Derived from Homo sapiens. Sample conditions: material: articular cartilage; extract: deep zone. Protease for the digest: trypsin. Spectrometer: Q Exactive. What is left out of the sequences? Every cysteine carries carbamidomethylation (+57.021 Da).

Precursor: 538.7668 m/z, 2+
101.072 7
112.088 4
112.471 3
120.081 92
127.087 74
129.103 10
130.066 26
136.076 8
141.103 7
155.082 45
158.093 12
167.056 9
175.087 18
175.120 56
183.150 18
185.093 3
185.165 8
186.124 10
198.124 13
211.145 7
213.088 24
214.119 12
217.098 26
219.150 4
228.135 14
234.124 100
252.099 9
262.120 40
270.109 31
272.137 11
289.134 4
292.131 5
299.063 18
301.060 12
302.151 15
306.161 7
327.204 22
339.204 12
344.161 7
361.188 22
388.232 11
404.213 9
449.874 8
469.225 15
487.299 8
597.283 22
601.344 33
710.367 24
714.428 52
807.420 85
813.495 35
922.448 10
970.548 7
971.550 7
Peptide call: GPDPLQYMR
Match confidence: 0.99
PTMs: none; Theoretical neutral mass: 1075.5121 Da; Share of listed intensity explained: 38%; Protein match: Collagen alpha-1(II) chain (COL2A1, P02458); Protein positions: 1232-1240; Organism: Homo sapiens; Measured neutral mass: 1075.519 Da
Peak assignments: y1 = 175.12; y2 = 306.16; y3 = 469.23; y4 = 597.28; y5 = 710.37; y6 = 807.42; y6²⁺ = 404.21; y7 = 922.45; b2 = 155.08; b3 = 270.11; y1-NH3 = 158.09; y2-NH3 = 289.13; b3-H2O = 252.10; a2 = 127.09; internal-PLQ = 339.20; imm. Q = 101.07; imm. R-NH3 = 112.09; imm. Y = 136.08